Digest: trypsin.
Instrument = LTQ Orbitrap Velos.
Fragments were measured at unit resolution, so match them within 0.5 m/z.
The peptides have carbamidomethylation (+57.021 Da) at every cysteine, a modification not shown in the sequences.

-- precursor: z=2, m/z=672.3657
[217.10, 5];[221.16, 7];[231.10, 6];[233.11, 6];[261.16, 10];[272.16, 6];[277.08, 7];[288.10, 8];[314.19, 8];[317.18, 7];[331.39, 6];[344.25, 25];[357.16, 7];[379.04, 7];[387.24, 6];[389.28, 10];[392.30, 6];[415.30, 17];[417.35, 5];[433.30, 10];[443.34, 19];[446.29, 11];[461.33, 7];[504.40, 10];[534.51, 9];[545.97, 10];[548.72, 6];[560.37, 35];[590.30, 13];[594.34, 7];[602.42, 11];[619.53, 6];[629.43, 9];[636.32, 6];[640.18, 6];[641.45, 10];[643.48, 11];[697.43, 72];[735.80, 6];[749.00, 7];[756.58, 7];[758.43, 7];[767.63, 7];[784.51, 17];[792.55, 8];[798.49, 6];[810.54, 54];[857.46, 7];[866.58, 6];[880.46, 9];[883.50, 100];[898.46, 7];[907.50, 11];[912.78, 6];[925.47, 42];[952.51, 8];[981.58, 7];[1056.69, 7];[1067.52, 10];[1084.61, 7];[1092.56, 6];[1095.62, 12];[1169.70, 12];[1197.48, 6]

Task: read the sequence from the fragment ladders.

Converting the precursor at m/z 672.3657 (2+) to neutral mass gives 1342.717 Da.

y ladder from the C-terminus, baseline water + proton = 19.018:
y ion 389.28: +370.26 = a stretch of undetermined residues
y ion 446.29: +57.01 = G
y ion 560.37: +114.08 = N
y ion 697.43: +137.06 = H
y ion 810.54: +113.11 = L/I
y ion 925.47: +114.93 = D
y ion 1095.62: +170.15 = maybe A + V, or G + L/I; order not shown
What is left from the last y ion to MH+: 248.10 = maybe F + T, or M(+15.99) + T; order not shown

b ladder, read from the N-terminal end, beginning with a proton (1.007):
b ion 534.51: +533.50 = a stretch of undetermined residues
b ion 784.51: +250.00 = maybe H + L/I, or S + Y; order not shown
b ion 898.46: +113.95 = N
b ion 1056.69: +158.23 = maybe A + S, or G + T; order not shown
b ion 1169.70: +113.01 = L/I
How far from the last b ion to MH+ minus water? 156.01 = R

From b 1056.69, y 389.28 and the neutral mass: 101.24 = T

These singly charged ions give only part of the sequence: [gap 248.10][gap 170.15]DLHNGTLR. L stands for leucine or isoleucine, which have the same mass.

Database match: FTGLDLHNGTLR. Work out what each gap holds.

248.10 = FT (calculated 248.116)
170.15 = GL (calculated 170.106)
Total: 1342.699 Da calculated, 1342.717 Da from the precursor.

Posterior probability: 0.99
Identified fragments: 389.28 = y3 | 446.29 = y4 | 560.37 = y5 | 697.43 = y6 | 810.54 = y7 | 925.47 = y8 | 1095.62 = y10 | 534.51 = b5 | 784.51 = b7 | 898.46 = b8 | 1056.69 = b10 | 1169.70 = b11 | 792.55 = y7-H2O | 907.50 = y8-H2O | 231.10 = b2-H2O | 288.10 = b3-H2O | 629.43 = b6-H2O | 880.46 = b8-H2O | 221.16 = a2